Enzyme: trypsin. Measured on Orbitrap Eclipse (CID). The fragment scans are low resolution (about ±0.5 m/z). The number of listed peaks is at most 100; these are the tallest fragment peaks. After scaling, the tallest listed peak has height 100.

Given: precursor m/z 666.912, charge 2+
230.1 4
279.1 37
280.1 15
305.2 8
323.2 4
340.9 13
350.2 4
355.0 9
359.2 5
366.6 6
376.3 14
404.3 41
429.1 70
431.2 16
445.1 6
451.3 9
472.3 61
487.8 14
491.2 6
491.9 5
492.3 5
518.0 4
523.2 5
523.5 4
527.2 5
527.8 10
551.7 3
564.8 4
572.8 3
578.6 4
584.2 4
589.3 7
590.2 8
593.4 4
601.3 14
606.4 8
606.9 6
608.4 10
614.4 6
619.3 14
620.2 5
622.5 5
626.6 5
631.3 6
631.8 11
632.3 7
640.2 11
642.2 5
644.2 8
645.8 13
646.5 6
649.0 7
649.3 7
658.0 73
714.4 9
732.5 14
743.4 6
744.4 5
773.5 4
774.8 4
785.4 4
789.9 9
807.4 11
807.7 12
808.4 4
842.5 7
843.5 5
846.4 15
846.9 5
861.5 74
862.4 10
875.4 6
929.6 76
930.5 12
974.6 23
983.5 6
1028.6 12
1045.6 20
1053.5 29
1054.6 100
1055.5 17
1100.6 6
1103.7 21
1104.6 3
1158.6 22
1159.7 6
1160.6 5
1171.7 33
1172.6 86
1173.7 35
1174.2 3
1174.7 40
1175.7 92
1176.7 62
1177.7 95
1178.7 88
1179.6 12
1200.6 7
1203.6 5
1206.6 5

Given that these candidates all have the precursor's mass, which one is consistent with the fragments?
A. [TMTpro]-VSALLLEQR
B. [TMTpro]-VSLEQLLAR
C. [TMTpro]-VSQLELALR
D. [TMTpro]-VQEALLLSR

[TMTpro]-VSQLELALR (C).

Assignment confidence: 0.99
Identified fragments:
mz,ion
359.2,y3
376.3,a1
404.3,b1
472.3,y4
491.2,b2
601.3,y5 or b3-H2O
619.3,b3
620.2,b3 isotope
658.0,precursor-H2O^2
714.4,y6
732.5,b4
842.5,y7
861.5,b5
862.4,b5 isotope
929.6,y8
930.5,y8 isotope
974.6,b6
1028.6,b7-NH3
1045.6,b7
1158.6,b8
1159.7,b8 isotope